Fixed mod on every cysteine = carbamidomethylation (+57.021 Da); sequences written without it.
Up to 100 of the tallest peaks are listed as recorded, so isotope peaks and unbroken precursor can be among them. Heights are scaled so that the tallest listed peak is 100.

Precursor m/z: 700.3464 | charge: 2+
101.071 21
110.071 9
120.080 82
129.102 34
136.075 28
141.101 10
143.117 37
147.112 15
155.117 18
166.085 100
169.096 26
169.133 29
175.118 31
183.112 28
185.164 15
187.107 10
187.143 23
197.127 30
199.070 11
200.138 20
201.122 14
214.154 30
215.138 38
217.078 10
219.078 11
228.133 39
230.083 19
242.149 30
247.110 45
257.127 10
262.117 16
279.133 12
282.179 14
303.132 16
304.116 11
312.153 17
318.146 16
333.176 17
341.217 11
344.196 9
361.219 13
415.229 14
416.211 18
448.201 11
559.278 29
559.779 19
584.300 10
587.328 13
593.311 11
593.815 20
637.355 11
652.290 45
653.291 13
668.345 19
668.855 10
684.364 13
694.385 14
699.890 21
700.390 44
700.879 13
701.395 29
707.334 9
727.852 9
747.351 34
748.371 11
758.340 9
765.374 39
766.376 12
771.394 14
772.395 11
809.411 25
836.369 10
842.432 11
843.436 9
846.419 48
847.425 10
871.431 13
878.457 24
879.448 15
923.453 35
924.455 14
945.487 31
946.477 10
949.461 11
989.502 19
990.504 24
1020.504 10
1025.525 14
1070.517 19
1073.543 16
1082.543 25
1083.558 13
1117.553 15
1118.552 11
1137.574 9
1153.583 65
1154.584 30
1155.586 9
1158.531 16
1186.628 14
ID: VM[Oxidation]AGFIIGFDGEK
Chance of being right: 99%
Modifications: oxidation on M2; Calculated mass: 1398.6853 Da; Bond coverage: 9 of 12; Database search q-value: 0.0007
Annotated peaks: y1 = 147.112 | y3 = 333.176 | y4 = 448.201 | y6 = 652.290 | y7 = 765.374 | y8 = 878.457 | y9 = 1025.525 | y10 = 1082.543 | y11 = 1153.583 | b2 = 247.110 | b3 = 318.146 | y1-H2O = 129.102 | b2-CH4SO = 183.112 | precursor-CH4SO²⁺ = 668.345 | immonium F = 120.080 | y6 13C = 653.291 | y7 13C = 766.376 | y11 13C = 1154.584 | y11 13C2 = 1155.586

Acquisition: The sample: organism: Synechococcus; treatment: cyanophage infection. The peptides come from proteins digested with trypsin. Instrument = Q Exactive; fragmentation = HCD.